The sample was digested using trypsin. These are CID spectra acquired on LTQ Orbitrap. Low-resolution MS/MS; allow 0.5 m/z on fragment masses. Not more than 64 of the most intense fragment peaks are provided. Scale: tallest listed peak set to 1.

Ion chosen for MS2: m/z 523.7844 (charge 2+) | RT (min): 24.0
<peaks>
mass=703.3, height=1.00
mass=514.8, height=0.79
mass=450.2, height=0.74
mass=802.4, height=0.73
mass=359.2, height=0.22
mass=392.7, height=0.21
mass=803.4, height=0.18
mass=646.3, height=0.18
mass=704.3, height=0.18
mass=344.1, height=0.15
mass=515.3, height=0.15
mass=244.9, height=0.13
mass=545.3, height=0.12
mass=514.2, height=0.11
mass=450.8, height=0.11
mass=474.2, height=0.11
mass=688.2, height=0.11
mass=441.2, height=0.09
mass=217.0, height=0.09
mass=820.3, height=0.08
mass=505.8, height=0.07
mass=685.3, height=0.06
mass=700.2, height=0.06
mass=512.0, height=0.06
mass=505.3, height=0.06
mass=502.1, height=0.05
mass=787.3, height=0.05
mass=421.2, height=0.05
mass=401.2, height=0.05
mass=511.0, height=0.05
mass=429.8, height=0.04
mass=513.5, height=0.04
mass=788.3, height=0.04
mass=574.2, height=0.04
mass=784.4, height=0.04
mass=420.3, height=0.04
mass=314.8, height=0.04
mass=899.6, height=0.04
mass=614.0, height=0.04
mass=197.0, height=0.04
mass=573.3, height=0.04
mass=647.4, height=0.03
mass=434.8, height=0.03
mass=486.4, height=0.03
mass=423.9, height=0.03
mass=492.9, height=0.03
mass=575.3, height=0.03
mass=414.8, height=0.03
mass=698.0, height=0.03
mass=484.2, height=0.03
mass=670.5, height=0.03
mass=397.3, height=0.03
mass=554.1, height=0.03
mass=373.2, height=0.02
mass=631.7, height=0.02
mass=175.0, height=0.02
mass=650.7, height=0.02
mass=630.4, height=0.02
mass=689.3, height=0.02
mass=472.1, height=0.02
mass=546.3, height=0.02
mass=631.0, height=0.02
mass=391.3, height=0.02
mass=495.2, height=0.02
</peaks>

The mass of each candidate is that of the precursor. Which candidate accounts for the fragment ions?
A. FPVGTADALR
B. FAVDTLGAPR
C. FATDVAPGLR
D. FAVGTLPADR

Answer: A

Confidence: 99%
Peak identities: 175.0: y1, 359.2: y3, 474.2: y4, 545.3: y5, 646.3: y6, 703.3: y7, 802.4: y8, 450.2: y9^2, 244.9: b2, 344.1: b3, 401.2: b4, 573.3: b6, 688.2: b7, 685.3: y7-H2O, 784.4: y8-H2O, 392.7: y8-H2O^2, 441.2: y9-H2O^2, 484.2: b5-H2O, 217.0: a2, 373.2: a4, 514.8: p-H2O^2, 546.3: y5 M+1, 647.4: y6 M+1, 689.3: b7 M+1, 704.3: y7 M+1, 803.4: y8 M+1